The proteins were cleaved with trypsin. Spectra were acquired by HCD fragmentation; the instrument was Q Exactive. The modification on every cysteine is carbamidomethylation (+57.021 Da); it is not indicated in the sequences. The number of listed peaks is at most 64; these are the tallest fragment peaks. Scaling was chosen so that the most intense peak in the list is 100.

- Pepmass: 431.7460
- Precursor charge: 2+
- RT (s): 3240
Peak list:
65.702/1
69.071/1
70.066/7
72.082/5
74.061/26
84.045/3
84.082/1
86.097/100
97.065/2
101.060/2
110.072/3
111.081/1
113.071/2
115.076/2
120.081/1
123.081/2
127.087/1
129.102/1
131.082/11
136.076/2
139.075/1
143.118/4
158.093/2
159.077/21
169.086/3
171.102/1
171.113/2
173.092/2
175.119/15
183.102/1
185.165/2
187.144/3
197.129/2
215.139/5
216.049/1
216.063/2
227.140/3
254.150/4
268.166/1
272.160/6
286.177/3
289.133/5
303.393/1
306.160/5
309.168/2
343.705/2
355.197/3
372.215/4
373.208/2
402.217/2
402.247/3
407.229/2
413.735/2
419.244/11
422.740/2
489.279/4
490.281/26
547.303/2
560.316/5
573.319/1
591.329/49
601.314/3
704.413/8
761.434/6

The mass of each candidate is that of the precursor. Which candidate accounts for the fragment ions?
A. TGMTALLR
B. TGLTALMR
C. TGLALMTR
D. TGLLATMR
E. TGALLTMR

Choice B (TGLTALMR). Ion types: b and y; matched: 4 for A, 10 for B, 6 for C, 7 for D and 5 for E.

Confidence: 99%
Ion assignments:
imm L/I	86.10
y5	591.33
a1	74.06
y4	490.28
b2	159.08
y1	175.12
a2	131.08
y3	419.24
y6	704.41
y7	761.43
b3	272.16
y2-NH3	289.13
y2	306.16
internal LT	215.14
b3-H2O	254.15
y7-H2O++	372.22
internal GL-CO	143.12
internal LT-CO	187.14
internal LTA	286.18
b4-H2O	355.20
internal LT-H2O	197.13
y1-NH3	158.09
y6-H2O++	343.71
y3-NH3	402.22
internal TA	173.09
prec-H2O++	422.74
b4	373.21
internal GL	171.11
y5-H2O	573.32
internal LTA-H2O	268.17